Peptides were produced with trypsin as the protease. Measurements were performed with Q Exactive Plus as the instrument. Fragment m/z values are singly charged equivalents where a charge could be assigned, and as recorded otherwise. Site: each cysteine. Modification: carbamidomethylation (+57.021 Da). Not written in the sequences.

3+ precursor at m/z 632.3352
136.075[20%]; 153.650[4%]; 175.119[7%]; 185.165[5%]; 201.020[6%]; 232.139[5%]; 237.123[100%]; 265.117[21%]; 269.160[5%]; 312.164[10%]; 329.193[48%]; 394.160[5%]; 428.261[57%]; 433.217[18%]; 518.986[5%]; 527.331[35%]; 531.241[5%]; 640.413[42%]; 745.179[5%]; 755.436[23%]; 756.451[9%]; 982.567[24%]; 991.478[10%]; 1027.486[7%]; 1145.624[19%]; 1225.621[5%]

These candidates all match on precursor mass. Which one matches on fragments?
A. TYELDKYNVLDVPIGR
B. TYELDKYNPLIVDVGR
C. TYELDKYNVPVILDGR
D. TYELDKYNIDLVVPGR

TYELDKYNIDLVVPGR, candidate D. Number of matched b and y ions: 7 for A, 7 for B, 7 for C and 11 for D.

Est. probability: 99%
Fragment ions: imm. Y at 136.075, y1 at 175.119, y2 at 232.139, a2 at 237.123, b2 at 265.117, y3-NH3 at 312.164, y3 at 329.193, b3 at 394.160, y4 at 428.261, y5 at 527.331, y6 at 640.413, y7 at 755.436, y9 at 982.567, y10 at 1145.624